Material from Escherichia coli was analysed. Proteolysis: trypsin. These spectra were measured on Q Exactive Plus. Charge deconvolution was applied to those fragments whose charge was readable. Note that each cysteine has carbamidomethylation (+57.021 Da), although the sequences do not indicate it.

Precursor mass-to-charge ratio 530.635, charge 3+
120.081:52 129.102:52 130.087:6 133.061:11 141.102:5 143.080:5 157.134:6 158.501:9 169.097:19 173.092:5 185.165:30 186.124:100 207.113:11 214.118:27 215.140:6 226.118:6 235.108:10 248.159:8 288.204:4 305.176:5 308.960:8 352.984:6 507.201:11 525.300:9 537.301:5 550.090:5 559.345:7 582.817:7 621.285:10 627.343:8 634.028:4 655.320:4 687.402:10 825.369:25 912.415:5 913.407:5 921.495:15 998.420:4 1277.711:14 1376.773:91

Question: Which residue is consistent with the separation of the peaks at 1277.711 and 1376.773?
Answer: Measured gap 99.062 versus residue mass 99.068: a match to valine (V).

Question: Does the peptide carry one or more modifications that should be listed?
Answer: No, none.

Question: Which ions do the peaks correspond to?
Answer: 248.159 -> y2+, 559.345 -> y5+, 687.402 -> y7+, 921.495 -> y9+, 525.300 -> y10++, 582.817 -> y11++, 1277.711 -> y12+, 1376.773 -> y13+, 214.118 -> b2+, 129.102 -> y1-H2O+, 130.087 -> y1-NH3+, 186.124 -> a2+, 141.102 -> int AP-CO, 169.097 -> int AP, 207.113 -> int SF-CO, 215.140 -> int TI, 226.118 -> int GAP, 235.108 -> int SF, 120.081 -> imm. F

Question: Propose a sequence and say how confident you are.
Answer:
1. NVVLDKSFGAPTITK	high, 99%

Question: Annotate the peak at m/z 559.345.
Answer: Ion y5+ is the peak at m/z 559.345: the last 5 residues (PTITK), charge 1+.

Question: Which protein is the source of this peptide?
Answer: Chaperonin GroEL (groEL, P0A6F7), residues 37 to 51.